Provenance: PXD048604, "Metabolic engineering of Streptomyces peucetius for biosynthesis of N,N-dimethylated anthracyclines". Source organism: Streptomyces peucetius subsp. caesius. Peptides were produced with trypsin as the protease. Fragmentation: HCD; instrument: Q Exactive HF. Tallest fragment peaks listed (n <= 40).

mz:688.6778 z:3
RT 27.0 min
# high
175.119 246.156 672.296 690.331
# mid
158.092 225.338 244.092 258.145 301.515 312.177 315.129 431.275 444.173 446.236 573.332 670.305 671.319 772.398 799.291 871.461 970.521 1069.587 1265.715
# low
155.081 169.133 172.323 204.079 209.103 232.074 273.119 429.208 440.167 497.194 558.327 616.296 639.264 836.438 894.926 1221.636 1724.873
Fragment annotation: {"y6": 616.296, "y7 +R": 772.398, "y8 +V": 871.461, "y9 +V": 970.521, "y10 +V": 1069.587, "y12 +PV": 1265.715, "b2 +C(cam)A": 232.074, "b4 +QH": 497.194, "b6 +AA": 639.264, "b7 +C(cam)": 799.291, "b17++": 894.926, "y2-H2O": 258.145, "b8-NH3++": 440.167, "a2": 204.079}
Candidate peptides:
1) C(cam)AQHAAC(cam)PVVVVRPAGDEK (99%)
PTMs: carbamidomethylation on C1 and carbamidomethylation on C7
Elemental formula: C86H142N28O27S2
Monoisotopic mass: 2063.0041 Da
Precursor neutral mass: 2063.012 Da